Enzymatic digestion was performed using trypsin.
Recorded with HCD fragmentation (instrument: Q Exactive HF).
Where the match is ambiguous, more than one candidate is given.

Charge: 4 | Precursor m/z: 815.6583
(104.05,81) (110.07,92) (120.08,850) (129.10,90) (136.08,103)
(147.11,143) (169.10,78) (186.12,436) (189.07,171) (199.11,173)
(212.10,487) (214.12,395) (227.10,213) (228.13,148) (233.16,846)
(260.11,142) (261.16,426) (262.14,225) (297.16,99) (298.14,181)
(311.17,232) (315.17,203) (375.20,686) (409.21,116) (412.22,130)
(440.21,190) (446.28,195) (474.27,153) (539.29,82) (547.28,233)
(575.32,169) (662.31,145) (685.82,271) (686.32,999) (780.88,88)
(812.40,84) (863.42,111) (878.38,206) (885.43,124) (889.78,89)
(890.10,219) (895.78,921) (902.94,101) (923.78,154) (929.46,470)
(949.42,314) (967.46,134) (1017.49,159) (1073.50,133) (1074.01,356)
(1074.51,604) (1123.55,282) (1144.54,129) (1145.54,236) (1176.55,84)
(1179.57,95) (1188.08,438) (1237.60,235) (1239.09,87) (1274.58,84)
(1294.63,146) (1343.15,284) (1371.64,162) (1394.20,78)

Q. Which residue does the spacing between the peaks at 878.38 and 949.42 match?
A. Measured gap 71.04 versus residue mass 71.04: a match to alanine (A).

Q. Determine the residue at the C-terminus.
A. K, that is, lysine.

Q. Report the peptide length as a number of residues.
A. Residue count: 29.

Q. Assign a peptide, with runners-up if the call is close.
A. FLNVTPNVEVNVECRINAANIATDDERDK - 99%

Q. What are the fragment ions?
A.
120.08	immonium F
129.10	y1-18
147.11	y1
186.12	int. NV-28
199.11	int. TP
212.10	int. PN
214.12	int. NV
228.13	int. LN
233.16	a2
261.16	b2
262.14	y2
297.16	int. NVT-18
311.17	int. PNV
315.17	int. NVT
375.20	b3
412.22	int. NVTP
440.21	y12^3
446.28	a4
474.27	b4
539.29	int. PNVEV
547.28	y4
575.32	b5
662.31	y5
863.42	y23^3
878.38	y7
895.78	y24^3
902.94	y16^2
929.46	y25^3
949.42	y8
967.46	y17^2
1074.01	y19^2
1074.51	y19^2 isotope
1123.55	y20^2
1176.55	y10
1179.57	y21-17^2
1188.08	y21^2
1237.60	y22^2
1294.63	y23^2
1343.15	y24^2

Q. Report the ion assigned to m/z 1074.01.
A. The peak at m/z 1074.01 belongs to y19^2, i.e. the last 19 residues (NVECRINAANIATDDERDK), charge 2+.